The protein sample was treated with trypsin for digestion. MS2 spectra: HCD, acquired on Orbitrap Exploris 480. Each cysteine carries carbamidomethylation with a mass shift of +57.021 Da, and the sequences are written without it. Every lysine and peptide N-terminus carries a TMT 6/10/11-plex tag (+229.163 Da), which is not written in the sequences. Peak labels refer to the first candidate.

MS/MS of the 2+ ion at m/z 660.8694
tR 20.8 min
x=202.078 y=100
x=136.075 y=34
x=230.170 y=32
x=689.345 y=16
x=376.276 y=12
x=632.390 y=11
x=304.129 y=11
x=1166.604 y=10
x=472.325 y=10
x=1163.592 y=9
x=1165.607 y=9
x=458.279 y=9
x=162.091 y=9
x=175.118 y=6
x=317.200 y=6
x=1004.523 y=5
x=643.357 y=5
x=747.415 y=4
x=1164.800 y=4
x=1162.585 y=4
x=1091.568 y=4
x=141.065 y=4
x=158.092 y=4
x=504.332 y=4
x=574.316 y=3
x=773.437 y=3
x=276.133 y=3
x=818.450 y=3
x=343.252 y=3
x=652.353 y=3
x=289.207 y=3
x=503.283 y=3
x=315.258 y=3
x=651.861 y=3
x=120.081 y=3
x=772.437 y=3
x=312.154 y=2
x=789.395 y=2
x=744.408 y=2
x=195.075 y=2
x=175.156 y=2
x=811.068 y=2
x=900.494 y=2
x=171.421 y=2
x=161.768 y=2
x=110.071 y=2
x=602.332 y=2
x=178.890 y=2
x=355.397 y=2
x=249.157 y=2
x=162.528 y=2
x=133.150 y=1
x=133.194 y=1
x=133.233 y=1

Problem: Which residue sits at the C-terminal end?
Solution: K = lysine.

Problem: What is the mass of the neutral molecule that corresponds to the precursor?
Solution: 1319.724 Da, the result of (m/z minus 1.00728) times 2.

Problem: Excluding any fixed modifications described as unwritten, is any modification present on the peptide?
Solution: None to report.

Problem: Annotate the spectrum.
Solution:
376.276,y1
504.332,y2
632.390,y3
747.415,y4
818.450,y5
1004.523,y6
317.200,b1
503.283,b2
574.316,b3
689.345,b4
289.207,a1
651.861,prec-H2O 2+
652.353,prec-NH3 2+
230.170,whole tag

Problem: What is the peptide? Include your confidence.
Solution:
* SWADQQK (0.99)

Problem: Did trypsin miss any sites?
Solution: The peptide contains none.

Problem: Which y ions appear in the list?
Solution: y1, y2, y3, y4, y5 and y6.

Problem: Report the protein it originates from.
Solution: Phospholipase C, phosphocholine-specific (EU348_01440, A0A411DHY5, Chryseobacterium indologenes), residues 116 to 122.

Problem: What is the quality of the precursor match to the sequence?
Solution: Calculation gives m/z 660.8692, hence an error of +0.2 ppm.